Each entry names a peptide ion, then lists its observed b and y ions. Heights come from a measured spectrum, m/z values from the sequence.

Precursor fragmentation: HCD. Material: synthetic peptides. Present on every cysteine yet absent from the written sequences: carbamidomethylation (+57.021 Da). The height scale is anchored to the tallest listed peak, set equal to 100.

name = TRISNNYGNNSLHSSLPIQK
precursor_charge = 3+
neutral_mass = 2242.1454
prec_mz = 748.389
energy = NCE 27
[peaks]
(147.1128 36) (y1)
(275.1714 28) (y2)
(455.2613 52) (y8++)
(485.3082 43) (y4)
(555.3193 8) (y10++)
(611.2840 21) (b11++)
(685.4243 12) (y6)
(686.3580 9) (b6)
(736.3555 48) (b13++)
(772.4564 43) (y7)
(779.8715 28) (b14++)
(823.3875 29) (b15++)
(849.4213 11) (b7)
(879.9295 100) (b16++)
(909.5153 40) (y8)
(928.4559 15) (b17++)
(984.9979 72) (b18++)
(1020.4857 11) (b9)
(1049.0272 42) (b19++)
(1334.6448 34) (b12)

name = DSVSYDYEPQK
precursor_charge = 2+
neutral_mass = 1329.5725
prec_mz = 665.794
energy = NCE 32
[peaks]
(147.1128 6) (y1)
(203.0663 22) (b2)
(275.1714 3) (y2)
(302.1347 8) (b3)
(372.2242 100) (y3)
(389.1667 8) (b4)
(471.7138 1) (y7++)
(501.2667 7) (y4)
(664.3301 19) (y5)
(779.3570 30) (y6)
(942.4203 34) (y7)
(1029.4524 74) (y8)
(1128.5208 6) (y9)

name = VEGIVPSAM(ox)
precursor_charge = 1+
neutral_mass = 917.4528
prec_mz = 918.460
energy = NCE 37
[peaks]
(166.0532 58) (y1)
(229.1183 39) (b2)
(237.0903 61) (y2)
(286.1397 87) (b3)
(324.1224 25) (y3)
(399.2238 17) (b4)
(421.1751 100) (y4)
(520.2436 8) (y5)

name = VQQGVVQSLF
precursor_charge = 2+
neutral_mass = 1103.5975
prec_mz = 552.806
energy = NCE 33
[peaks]
(166.0863 100) (y1)
(228.1343 46) (b2)
(279.1703 16) (y2)
(356.1928 8) (b3)
(366.2024 12) (y3)
(413.2143 24) (b4)
(494.2609 12) (y4)
(512.2827 72) (b5)
(611.3511 29) (b6)
(739.4097 8) (b7)
(826.4418 9) (b8)

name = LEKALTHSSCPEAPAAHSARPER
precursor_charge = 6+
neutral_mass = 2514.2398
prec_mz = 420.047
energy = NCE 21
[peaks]
(175.1190 1) (y1)
(243.1339 5) (b2)
(284.8193 1) (y7+++)
(332.1774 2) (y9+++)
(358.1959 4) (y6++)
(364.5284 100) (y10+++)
(388.2074 42) (y11+++)
(401.2143 2) (y3)
(426.7254 5) (y7++)
(431.2216 2) (y12+++)
(440.7480 3) (b8++)
(462.2439 11) (y8++)
(463.5725 28) (y13+++)
(484.2640 7) (b9++)
(497.7625 25) (y9++)
(546.2889 23) (y10++)
(555.2751 12) (b16+++)
(564.2793 62) (b10++)
(581.8074 9) (y11++)
(612.8057 2) (b11++)
(646.3287 3) (y12++)
(677.3270 9) (b12++)

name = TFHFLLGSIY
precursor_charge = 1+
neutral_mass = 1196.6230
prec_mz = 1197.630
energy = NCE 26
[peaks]
(386.1823 62) (b3)
(533.2507 71) (b4)
(646.3348 100) (b5)
(759.4188 84) (b6)
(816.4403 40) (b7)
(903.4723 41) (b8)
(949.5142 12) (y8)
(1016.5564 15) (b9)

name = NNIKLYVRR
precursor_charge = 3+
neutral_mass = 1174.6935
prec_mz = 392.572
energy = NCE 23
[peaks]
(175.1190 5) (y1)
(215.6479 1) (y3++)
(229.0931 22) (b2)
(297.1795 6) (y4++)
(331.2201 1) (y2)
(342.1772 5) (b3)
(353.7216 43) (y5++)
(417.7690 62) (y6++)
(430.2885 1) (y3)
(474.3111 100) (y7++)
(501.2982 5) (b8++)
(531.3326 56) (y8++)
(593.3518 1) (y4)
(706.4359 1) (y5)

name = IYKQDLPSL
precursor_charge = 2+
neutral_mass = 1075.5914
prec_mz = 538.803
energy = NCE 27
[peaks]
(132.1019 9) (y1)
(219.1339 9) (y2)
(277.1547 14) (b2)
(316.1867 100) (y3)
(324.6712 1) (b5++)
(381.2133 3) (b6++)
(405.2496 2) (b3)
(429.2708 6) (y4)
(429.7396 7) (b7++)
(473.2556 10) (b8++)
(482.2609 3) (y8++)
(533.3082 4) (b4)
(544.2977 1) (y5)
(648.3351 22) (b5)
(672.3563 2) (y6)
(761.4192 58) (b6)
(800.4512 49) (y7)
(858.4720 2) (b7)
(945.5040 11) (b8)
(963.5146 26) (y8)

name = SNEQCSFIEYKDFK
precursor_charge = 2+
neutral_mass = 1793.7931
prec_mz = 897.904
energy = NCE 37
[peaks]
(147.1128 40) (y1)
(202.0822 100) (b2)
(294.1812 75) (y2)
(331.1248 60) (b3)
(409.2082 41) (y3)
(459.1834 9) (b4)
(537.3031 39) (y4)
(700.3665 40) (y5)
(829.4091 32) (y6)
(942.4931 17) (y7)
(1089.5615 12) (y8)
(1176.5935 14) (y9)
(1336.6241 13) (y10)